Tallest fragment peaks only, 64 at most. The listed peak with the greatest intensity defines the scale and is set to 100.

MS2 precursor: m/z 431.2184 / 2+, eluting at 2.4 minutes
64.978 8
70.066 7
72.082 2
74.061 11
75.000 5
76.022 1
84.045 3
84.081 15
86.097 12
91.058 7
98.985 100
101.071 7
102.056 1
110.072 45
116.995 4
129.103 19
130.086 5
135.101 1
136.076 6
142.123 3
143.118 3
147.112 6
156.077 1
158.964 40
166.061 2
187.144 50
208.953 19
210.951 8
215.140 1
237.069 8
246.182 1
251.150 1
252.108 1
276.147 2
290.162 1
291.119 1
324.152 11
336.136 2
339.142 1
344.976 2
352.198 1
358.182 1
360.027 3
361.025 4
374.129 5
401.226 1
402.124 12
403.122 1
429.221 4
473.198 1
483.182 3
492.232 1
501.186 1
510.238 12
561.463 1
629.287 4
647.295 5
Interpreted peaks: {"147.112": "y1 +K", "510.238": "y4 +LTC(mmts)", "647.295": "y5 +H", "324.152": "y5++", "215.140": "b2 +TL", "352.198": "b3 +H", "129.103": "y1-H2O", "130.086": "y1-NH3", "492.232": "y4-H2O", "629.287": "y5-H2O", "74.061": "a1", "187.144": "a2", "84.081": "imm K-NH3", "86.097": "imm L/I", "110.072": "imm H"}
Top candidate: TLHLTC(mmts)K - 75%

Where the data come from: The sample derives from Homo sapiens. Experimental condition: strain: HEK293T; material: cells (anti-FLAG immunoprecipitate); time: 48 h after transfection; extract: glycine eluate, trypsin digest. The proteins were cleaved with trypsin. Fragmentation by HCD; spectra measured on Q Exactive.